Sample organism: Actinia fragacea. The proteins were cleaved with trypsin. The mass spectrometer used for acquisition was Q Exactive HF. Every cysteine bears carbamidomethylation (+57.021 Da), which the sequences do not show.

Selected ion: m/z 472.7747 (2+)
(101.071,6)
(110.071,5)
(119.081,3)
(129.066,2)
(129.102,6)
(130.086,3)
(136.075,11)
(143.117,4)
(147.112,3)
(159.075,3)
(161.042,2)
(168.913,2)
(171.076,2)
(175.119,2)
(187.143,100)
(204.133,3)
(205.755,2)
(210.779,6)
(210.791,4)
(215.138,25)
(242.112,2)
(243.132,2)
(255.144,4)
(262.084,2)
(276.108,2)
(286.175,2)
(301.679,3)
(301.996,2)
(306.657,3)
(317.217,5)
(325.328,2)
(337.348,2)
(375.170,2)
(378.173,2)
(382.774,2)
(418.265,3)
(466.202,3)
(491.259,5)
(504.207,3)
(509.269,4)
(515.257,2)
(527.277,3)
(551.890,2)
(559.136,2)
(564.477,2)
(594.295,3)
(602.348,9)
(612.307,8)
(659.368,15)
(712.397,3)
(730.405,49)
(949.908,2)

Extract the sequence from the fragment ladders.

A neutral mass of 943.535 Da follows from the precursor at m/z 472.7747 with charge 2+.

For the y series, read from the C-terminus and start from water plus a proton (19.018):
y1 147.112: +128.094 = K
y2 204.133: +57.021 = G
y3 317.217: +113.084 = L/I
y4 418.265: +101.048 = T
y6 602.348: +184.083 = maybe P + S; order not shown
y7 659.368: +57.020 = G
y8 730.405: +71.037 = A
Beyond the last y ion, up to the whole peptide (MH+): 214.14 = maybe L/I + T; order not shown

b series, reading in from the N-terminus, initial value a proton (1.007):
b2 215.138: +214.131 = maybe L/I + T; order not shown
b3 286.175: +71.037 = A
b? 527.277: +241.102 = a stretch that the mass alone does not identify

Result: <214.131>AG<184.083>TLGK, incomplete where a mass is shown. I and L are not distinguished.

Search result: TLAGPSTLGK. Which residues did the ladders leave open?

TL weighs 214.132, for the gap of 214.131.
PS weighs 184.085, for the gap of 184.083.
Calculated mass 943.534 Da; observed 943.535 Da.

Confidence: 99%
Fragment matches: a2 = 187.143, y8 = 730.405, b2 = 215.138, y7 = 659.368, y6 = 602.348, internal AG-CO = 101.071, y1-H2O = 129.102, y3 = 317.217, b6-H2O = 509.269, y1 = 147.112, y2 = 204.133, y6(2+) = 301.679, y4 = 418.265, y8-H2O = 712.397, b6 = 527.277, y1-NH3 = 130.086, b3 = 286.175, internal GPS = 242.112, internal AG = 129.066